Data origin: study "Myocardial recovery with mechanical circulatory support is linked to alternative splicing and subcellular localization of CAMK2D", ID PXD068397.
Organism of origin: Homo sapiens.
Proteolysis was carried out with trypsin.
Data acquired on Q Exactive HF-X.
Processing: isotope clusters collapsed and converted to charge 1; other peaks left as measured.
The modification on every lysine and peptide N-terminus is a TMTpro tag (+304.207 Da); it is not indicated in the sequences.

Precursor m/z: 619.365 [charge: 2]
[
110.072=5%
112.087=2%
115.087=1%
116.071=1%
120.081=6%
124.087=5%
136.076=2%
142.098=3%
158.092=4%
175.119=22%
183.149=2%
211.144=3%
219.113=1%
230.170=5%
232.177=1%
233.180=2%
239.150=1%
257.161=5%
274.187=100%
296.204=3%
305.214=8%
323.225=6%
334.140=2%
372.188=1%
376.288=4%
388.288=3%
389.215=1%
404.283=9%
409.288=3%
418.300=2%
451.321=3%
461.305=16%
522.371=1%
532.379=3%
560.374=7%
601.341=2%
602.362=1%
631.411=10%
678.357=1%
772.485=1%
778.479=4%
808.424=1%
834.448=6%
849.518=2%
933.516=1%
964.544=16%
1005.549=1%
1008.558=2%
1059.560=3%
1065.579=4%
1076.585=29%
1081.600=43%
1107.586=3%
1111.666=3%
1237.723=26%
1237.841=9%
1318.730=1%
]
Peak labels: y1 at 175.12, y2 at 274.19, y3 at 389.22, y6 at 678.36, y8 at 834.45, b1 at 404.28, b2 at 461.31, b3 at 560.37, b4 at 631.41, b5 at 778.48, b6 at 849.52, b7 at 964.54, y1-NH3 at 158.09, y2-NH3 at 257.16, y3-NH3 at 372.19, a1 at 376.29, a3 at 532.38, precursor at 1237.72, int. AF at 219.11, int. FAD at 334.14, R-NH3 immonium at 112.09, F immonium at 120.08, cleaved tag at 305.21
Possible identities:
1. VGVAFADVR (almost certain, 99%)
Mods: only the fixed ones; Chemical formula: C50[13C]7H93N13[15N]2O15; Calculated mass: 1236.7151 Da; Explained intensity: 62%; Source protein: Fibronectin type III and SPRY domain-containing protein 2 (FSD2, A1L4K1); Protein positions: 636-644; Taxon: Homo sapiens; Neutral mass: 1236.715 Da